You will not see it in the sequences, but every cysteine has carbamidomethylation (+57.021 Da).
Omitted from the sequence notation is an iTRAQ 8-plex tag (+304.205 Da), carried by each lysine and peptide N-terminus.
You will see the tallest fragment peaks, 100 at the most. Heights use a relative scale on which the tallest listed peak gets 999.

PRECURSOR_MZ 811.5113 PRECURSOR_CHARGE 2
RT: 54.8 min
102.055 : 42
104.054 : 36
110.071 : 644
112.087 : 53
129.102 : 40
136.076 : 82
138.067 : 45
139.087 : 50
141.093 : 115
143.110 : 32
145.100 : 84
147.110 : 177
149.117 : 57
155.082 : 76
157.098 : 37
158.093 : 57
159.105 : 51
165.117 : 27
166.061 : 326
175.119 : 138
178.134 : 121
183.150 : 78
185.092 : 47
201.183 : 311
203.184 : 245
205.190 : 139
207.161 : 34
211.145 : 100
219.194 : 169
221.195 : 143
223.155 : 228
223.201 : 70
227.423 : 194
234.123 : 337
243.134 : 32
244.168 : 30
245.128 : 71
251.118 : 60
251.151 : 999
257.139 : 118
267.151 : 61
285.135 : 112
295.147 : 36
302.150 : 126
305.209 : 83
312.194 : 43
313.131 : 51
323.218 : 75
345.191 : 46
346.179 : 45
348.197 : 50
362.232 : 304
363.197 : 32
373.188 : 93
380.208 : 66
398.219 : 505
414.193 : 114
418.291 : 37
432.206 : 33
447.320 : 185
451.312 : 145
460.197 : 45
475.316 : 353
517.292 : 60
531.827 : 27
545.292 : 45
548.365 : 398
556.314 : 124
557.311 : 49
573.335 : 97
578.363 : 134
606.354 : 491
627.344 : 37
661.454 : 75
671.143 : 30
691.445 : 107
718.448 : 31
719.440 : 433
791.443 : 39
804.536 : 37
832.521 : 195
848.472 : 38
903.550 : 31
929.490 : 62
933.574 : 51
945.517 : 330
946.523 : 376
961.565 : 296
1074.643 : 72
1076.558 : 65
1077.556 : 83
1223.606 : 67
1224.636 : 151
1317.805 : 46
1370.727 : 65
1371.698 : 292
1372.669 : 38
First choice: GLMILELPK
Conf.: near certain, 99%
Alternatives: none
Chemical formula: C61[13C]14H132N16[15N]2O18S; Theoretical neutral mass: 1621.0098 Da; Precursor error: -1.1 ppm; Bond coverage: 8 of 8; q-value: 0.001; Neutral mass: 1621.008 Da
Assigned peaks: b3 at 606.354; b4 at 719.440; y2 at 548.365; b2 at 475.316; b1 at 362.232; b6 at 961.565; b5 at 832.521; a2 at 447.320; y1 at 451.312; a3 at 578.363; a4 at 691.445; intact tag at 305.209; y3 at 661.454; b7 at 1074.643; a6 at 933.574; imm(E) at 102.055; imm(M) at 104.054

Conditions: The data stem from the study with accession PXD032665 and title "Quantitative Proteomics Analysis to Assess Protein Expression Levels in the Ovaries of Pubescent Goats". Biological source: Capra hircus. Recorded for this sample: strain: Anhui white goat; material: ovary; itraq mix: prepubertal and pubertal ovaries. The digesting enzyme was trypsin. Measurements were performed with Q Exactive HF as the instrument.